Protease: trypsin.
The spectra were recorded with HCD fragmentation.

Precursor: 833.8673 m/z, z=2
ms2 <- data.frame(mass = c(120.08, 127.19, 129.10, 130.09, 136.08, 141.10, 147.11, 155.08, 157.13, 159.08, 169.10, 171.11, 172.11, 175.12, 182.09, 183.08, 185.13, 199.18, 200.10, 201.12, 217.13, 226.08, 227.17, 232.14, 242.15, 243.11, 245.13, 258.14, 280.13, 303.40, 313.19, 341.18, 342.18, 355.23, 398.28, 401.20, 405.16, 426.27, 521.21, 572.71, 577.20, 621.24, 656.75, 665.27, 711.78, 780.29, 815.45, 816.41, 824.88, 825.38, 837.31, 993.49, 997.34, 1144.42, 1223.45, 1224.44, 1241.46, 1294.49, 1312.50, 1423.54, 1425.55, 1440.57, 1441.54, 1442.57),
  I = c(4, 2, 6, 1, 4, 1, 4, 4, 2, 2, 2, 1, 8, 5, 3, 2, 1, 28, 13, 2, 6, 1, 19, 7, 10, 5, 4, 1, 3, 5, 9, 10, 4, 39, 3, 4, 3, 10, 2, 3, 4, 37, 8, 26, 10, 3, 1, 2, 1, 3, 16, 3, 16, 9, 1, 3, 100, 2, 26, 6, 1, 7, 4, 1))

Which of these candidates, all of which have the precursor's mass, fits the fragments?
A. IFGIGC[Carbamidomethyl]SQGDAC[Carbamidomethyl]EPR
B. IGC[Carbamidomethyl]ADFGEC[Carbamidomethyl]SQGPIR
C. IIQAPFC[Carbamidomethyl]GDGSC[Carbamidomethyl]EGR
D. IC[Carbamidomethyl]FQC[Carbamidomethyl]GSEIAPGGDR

Candidate C: IIQAPFC[Carbamidomethyl]GDGSC[Carbamidomethyl]EGR. In terms of matched b and y ions, the counts are 1 for A, 2 for B, 17 for C and 1 for D.

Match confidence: 0.99
Peak assignments: 1241.46 y11, 355.23 b3, 621.24 y11²⁺, 199.18 a2, 665.27 y6, 1312.50 y12, 227.17 b2, 837.31 y8, 997.34 y9, 200.10 internal-QA, 426.27 b4, 711.78 y13-H2O²⁺, 242.15 internal-IQ, 313.19 internal-IQA, 1144.42 y10, 172.11 internal-QA-CO, 656.75 y12²⁺, 1440.57 y13, 232.14 y2, 217.13 internal-PF-CO, 1423.54 y13-NH3, 175.12 y1, 120.08 immonium F, 245.13 internal-PF, 577.20 internal-PFC[Carbamidomethyl]GD, 405.16 internal-PFC[Carbamidomethyl], 398.28 a4, 780.29 y7, 1224.44 y11-NH3, 572.71 y10²⁺, 169.10 internal-AP, 1294.49 y12-H2O, 521.21 y4, 141.10 internal-AP-CO, 1223.45 y11-H2O